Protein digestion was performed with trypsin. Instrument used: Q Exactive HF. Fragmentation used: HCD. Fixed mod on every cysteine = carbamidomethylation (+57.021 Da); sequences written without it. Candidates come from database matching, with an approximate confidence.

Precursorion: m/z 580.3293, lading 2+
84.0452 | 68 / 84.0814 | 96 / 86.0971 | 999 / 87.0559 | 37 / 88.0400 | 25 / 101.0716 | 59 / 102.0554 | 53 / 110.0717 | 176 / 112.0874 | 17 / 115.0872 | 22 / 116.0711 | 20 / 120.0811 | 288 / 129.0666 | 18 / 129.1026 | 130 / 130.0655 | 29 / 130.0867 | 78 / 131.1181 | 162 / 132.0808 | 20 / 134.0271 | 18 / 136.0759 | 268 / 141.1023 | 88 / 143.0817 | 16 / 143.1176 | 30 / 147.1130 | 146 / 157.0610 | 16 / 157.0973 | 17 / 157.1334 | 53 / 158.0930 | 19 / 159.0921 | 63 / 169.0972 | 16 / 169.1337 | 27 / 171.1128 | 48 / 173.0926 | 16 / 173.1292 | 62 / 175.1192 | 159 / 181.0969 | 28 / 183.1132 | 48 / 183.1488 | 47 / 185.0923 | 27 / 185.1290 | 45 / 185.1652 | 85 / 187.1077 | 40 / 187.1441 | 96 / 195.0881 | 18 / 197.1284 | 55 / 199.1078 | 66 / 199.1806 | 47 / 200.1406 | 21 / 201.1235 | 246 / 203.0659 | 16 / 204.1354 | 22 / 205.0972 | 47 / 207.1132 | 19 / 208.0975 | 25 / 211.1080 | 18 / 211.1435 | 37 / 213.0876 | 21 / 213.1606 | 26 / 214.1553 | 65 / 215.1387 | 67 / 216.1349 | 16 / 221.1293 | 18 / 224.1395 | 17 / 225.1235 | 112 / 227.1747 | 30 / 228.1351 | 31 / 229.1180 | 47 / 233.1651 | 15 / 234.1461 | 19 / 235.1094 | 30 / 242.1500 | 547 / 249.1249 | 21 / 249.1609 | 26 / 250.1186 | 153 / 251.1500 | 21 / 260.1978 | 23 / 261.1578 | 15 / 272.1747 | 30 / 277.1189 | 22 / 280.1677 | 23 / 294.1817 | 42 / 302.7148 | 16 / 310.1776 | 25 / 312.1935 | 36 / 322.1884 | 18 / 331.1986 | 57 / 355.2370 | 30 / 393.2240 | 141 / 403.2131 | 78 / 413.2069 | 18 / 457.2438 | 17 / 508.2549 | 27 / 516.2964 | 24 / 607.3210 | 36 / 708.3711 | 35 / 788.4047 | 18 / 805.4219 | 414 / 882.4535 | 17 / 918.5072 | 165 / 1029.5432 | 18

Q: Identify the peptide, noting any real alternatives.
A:
1. IQLPTVDAFR	almost certain

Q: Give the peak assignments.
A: 84.05 immonium Q-NH3 | 86.10 immonium L/I | 88.04 immonium D | 101.07 immonium Q | 112.09 immonium R-NH3 | 120.08 immonium F | 158.09 y1-NH3 | 171.11 int. PT-CO | 173.13 int. TV-CO | 175.12 y1 | 181.10 int. PT-H2O | 183.11 int. TV-H2O | 183.15 int. LP-CO | 199.11 int. PT | 201.12 int. TV | 211.14 int. LP | 214.16 a2 | 224.14 b2-H2O | 225.12 b2-NH3 | 242.15 b2 | 294.18 int. LPT-H2O | 312.19 int. LPT | 322.19 y2 | 355.24 b3 | 393.22 y3 | 403.21 y7(2+) | 413.21 int. PTVD | 508.25 y4 | 607.32 y5 | 708.37 y6 | 788.40 y7-NH3 | 805.42 y7 | 918.51 y8 | 1029.54 y9-NH3

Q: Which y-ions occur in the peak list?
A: y1, y2, y3, y4, y5, y6, y7 and y8.

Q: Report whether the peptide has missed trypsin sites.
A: None present.

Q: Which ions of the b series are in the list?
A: b2 and b3.

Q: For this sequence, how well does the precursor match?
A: Calc. m/z 580.3271, error +3.7 ppm.